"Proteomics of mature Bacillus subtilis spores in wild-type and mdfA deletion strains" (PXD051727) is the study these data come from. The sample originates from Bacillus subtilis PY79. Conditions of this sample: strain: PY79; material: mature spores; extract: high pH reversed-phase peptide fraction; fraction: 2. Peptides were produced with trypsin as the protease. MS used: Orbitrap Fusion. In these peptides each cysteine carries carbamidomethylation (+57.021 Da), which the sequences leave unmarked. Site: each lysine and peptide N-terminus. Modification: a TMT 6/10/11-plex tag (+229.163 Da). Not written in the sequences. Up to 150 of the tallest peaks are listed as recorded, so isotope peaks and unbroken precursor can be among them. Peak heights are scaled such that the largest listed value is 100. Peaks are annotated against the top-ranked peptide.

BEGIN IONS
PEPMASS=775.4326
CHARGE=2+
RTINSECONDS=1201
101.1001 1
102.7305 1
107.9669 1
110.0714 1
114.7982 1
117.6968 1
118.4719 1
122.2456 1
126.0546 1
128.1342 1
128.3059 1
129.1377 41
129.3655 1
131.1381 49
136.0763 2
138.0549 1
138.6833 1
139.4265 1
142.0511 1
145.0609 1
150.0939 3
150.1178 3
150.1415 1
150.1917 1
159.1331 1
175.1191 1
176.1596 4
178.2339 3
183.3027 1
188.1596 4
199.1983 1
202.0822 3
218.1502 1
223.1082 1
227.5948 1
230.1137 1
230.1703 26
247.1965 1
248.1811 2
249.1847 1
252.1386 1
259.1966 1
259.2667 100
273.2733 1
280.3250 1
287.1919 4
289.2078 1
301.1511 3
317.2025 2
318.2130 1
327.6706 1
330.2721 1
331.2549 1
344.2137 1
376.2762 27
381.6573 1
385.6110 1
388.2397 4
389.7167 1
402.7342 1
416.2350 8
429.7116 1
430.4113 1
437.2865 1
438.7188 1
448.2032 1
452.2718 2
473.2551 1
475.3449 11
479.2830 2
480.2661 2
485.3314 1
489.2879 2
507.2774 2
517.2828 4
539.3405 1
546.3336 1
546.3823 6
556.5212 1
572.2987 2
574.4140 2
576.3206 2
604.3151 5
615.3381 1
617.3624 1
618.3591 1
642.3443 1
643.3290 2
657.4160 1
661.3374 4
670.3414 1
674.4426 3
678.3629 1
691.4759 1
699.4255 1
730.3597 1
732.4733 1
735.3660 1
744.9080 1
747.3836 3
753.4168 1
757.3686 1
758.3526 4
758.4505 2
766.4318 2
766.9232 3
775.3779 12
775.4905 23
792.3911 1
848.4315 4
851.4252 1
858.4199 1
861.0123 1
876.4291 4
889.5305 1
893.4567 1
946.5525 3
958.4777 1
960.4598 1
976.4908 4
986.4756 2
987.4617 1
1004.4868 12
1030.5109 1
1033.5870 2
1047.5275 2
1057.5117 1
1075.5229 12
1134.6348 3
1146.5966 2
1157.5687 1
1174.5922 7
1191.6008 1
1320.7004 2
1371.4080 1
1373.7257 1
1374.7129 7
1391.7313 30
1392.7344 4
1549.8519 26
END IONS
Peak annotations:
128.1342	reporter ion
129.1377	reporter ion
131.1381	reporter ion
230.1703	tag ion
259.1966	a1
287.1919	b1
301.1511	internal-TQA
376.2762	y1
388.2397	a2
416.2350	b2
475.3449	y2
489.2879	a3
517.2828	b3
546.3823	y3
576.3206	a4
604.3151	b4
643.3290	b5-H2O
657.4160	y4-NH3
661.3374	b5
674.4426	y4
757.3686	b6-H2O
758.3526	b6-NH3
766.4318	parent-H2O(2+)
766.9232	parent-NH3(2+)
848.4315	a7
858.4199	b7-H2O
876.4291	b7
889.5305	y6
946.5525	y7
976.4908	a8
986.4756	b8-H2O
987.4617	b8-NH3
1004.4868	b8
1033.5870	y8
1047.5275	a9
1057.5117	b9-H2O
1075.5229	b9
1134.6348	y9
1146.5966	a10
1157.5687	b10-NH3
1174.5922	b10
1549.8519	parent
Proposed peptide: GETSGNTQAVK (confidence 0.99)
Molecular formula: C59[13C]8H114N16[15N]2O23; Precursor mass error: -0.4 ppm; Cleavages seen: 9 of 10; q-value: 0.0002